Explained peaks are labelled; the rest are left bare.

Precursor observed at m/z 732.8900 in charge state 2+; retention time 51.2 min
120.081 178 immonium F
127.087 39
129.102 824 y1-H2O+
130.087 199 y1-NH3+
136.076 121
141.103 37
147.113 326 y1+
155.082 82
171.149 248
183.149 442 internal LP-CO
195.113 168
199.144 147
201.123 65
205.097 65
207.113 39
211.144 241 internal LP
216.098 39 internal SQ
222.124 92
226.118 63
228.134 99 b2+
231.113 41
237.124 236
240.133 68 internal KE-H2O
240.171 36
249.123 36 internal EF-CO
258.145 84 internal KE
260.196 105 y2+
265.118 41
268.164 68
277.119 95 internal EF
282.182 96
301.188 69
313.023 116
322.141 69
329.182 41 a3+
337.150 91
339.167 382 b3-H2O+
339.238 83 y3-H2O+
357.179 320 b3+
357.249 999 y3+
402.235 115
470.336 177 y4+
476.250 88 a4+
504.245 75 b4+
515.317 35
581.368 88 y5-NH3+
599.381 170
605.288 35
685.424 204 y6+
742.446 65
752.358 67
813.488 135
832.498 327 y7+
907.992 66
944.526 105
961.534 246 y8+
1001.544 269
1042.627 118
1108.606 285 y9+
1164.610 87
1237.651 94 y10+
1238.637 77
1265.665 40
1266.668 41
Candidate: [Acetyl]-GKEFEFSQLPLK, probability 99%
Modifications: acetylation on the N-terminus
Precursor mass error: -0.4 ppm
Matched intensity: 64%
Backbone bonds with an ion: 9 of 11
From protein: Signal recognition particle receptor subunit beta (SRPRB, Q9Y5M8)
Neutral mass: 1463.765 Da
Residues the ladder does not order: G1-K2, S7-Q8

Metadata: The sample is from Homo sapiens. Proteolysis: trypsin. The peptide ions were fragmented by HCD.